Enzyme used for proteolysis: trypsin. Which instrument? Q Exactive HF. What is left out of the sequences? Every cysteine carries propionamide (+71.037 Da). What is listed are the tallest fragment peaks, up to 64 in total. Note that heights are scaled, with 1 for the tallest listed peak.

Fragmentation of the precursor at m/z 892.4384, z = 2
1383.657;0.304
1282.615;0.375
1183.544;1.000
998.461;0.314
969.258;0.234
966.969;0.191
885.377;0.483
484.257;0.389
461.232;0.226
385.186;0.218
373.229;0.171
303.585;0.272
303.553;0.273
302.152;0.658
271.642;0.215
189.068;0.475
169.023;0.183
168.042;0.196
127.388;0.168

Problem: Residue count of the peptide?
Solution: 16 residues in total.

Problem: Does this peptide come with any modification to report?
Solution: Negative.

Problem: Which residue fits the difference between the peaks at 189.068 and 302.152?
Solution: A gap of 113.084 fits leucine or isoleucine (L/I), residue mass 113.084.

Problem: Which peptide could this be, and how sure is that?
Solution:
1. GMLVTVGQLSCYDQAK | very high, 99%

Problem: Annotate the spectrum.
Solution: 1183.54 = y10; 302.15 = b3; 885.38 = y7; 189.07 = b2; 484.26 = b5-H2O; 1282.62 = y11; 998.46 = y8; 1383.66 = y12; 461.23 = y4

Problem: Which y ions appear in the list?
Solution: y4, y7, y8, y10, y11 and y12.

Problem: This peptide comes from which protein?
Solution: Mitochondrial dicarboxylate carrier (SLC25A10, A0AAA9TQD3), residues 171 to 186.

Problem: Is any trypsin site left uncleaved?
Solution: It has none.

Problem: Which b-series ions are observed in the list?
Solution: b2 and b3.